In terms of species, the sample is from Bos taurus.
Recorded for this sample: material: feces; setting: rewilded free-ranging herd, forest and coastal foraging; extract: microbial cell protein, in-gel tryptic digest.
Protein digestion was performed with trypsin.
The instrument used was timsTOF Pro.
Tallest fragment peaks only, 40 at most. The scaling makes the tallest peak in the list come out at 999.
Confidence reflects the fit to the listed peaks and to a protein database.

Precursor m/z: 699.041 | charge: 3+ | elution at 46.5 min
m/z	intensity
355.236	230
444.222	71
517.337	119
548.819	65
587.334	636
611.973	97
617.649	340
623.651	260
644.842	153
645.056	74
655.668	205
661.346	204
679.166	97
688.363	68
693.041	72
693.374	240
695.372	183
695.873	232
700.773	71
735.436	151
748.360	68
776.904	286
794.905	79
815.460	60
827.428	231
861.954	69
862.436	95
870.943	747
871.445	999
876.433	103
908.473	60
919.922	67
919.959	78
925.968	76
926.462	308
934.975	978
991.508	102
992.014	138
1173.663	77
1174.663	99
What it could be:
  ILQSTYTDPNNLAFKEIK | confident
Calculated monoisotopic mass: 2094.0997 Da
Matched intensity: 81%
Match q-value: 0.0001
Taxon: Bos taurus
Fragment assignments: b3 355.236 | y4 517.337 | y10++ 587.334 | y16+++ 623.651 | y11++ 644.842 | y17+++ 661.346 | b6-H2O 688.363 | prec-H2O+++ 693.041 | prec-NH3+++ 693.374 | y12++ 695.372 | y12++ iso1 695.873 | y6 735.436 | y13++ 776.904 | y14++ 827.428 | y15-NH3++ 862.436 | y15++ 870.943 | y15++ iso1 871.445 | y16-H2O++ 925.968 | y16-NH3++ 926.462 | y16++ 934.975 | y17++ 991.508 | y17++ iso1 992.014 | y10 1173.663 | y10 iso1 1174.663